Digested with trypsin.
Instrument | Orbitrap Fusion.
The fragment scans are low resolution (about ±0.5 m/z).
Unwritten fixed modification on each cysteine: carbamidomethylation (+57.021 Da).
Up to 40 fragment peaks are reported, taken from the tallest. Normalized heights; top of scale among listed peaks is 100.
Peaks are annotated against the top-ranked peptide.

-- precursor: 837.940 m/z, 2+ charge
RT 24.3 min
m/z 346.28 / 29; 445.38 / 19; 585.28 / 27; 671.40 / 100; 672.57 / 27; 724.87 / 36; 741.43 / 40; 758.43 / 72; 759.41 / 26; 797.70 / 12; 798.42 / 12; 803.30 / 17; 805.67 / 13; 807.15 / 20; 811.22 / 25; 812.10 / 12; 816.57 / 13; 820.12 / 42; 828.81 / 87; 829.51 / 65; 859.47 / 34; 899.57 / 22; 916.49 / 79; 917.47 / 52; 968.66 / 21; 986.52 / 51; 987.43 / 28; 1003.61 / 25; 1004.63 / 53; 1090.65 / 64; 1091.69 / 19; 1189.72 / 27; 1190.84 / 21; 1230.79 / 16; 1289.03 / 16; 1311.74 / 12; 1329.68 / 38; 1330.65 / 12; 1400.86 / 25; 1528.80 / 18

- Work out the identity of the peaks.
  346.28: y3; 445.38: y4; 671.40: y6; 758.43: y7; 859.47: y8; 916.49: y9; 1003.61: y10; 1090.65: y11; 1189.72: y12; 724.87: y14^2; 585.28: b5; 759.41: b7; 816.57: b8; 1004.63: b10; 1329.68: b13; 1400.86: b14; 1528.80: b15; 741.43: b7-18; 798.42: b8-18; 1311.74: b13-18; 899.57: b9-18 or y9-17; 986.52: b10-18 or y10-17; 828.81: prec-18^2; 672.57: y6 M+1; 1091.69: y11 M+1; 1190.84: y12 M+1; 1330.65: b13 M+1

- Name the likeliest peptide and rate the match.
  1. IICVVSSGTSPEVAQK (0.99)